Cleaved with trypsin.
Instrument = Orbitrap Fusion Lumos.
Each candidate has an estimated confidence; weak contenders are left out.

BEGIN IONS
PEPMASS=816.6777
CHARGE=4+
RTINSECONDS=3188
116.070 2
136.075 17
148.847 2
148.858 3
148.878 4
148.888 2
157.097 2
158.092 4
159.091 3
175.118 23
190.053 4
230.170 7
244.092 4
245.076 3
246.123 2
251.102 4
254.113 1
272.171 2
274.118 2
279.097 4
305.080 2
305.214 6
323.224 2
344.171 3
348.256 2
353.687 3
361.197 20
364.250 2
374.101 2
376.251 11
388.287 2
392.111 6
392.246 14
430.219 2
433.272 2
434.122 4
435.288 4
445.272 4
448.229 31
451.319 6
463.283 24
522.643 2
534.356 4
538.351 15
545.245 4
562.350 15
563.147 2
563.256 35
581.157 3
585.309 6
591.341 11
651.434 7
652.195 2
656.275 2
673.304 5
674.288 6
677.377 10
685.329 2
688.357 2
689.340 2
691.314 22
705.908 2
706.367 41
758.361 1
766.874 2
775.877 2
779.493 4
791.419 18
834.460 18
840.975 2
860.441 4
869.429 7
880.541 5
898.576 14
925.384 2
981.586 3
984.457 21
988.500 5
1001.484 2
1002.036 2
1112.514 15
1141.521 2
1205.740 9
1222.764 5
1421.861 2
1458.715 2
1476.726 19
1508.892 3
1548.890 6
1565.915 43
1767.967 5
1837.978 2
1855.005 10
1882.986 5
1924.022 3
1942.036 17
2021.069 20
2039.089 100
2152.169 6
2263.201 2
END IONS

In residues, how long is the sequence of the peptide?
Its length is 25 residues.

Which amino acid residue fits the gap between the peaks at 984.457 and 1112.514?
The difference is 128.057, which corresponds to glutamine (Q), residue mass 128.059.

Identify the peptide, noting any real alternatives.
(+304.21)-ASQDYDQLPSSSDGSQAPARPPK(+304.21)PR
Chance of being right: 99%

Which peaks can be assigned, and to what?
- imm Y, 136.08
- y1-NH3, 158.09
- y1, 175.12
- internal-QD, 244.09
- internal-DY-CO, 251.10
- y2, 272.17
- internal-DY, 279.10
- intact tag, 305.21
- a1, 348.26
- b1, 376.25
- a2, 435.29
- b2-H2O, 445.27
- b2, 463.28
- y12(3+), 522.64
- b3, 591.34
- b4-H2O, 688.36
- b4-NH3, 689.34
- b4, 706.37
- y13(2+), 840.98
- b5, 869.43
- y5, 898.58
- b6, 984.46
- b7, 1112.51
- y8-NH3, 1205.74
- y8, 1222.76
- y10, 1421.86
- y11, 1508.89
- y12-NH3, 1548.89
- y12, 1565.92
- y14, 1767.97
- y15-NH3, 1837.98
- y15, 1855.01
- y16-H2O, 1924.02
- y16, 1942.04
- y17-H2O, 2021.07
- y17, 2039.09
- y18, 2152.17
- y19-NH3, 2263.20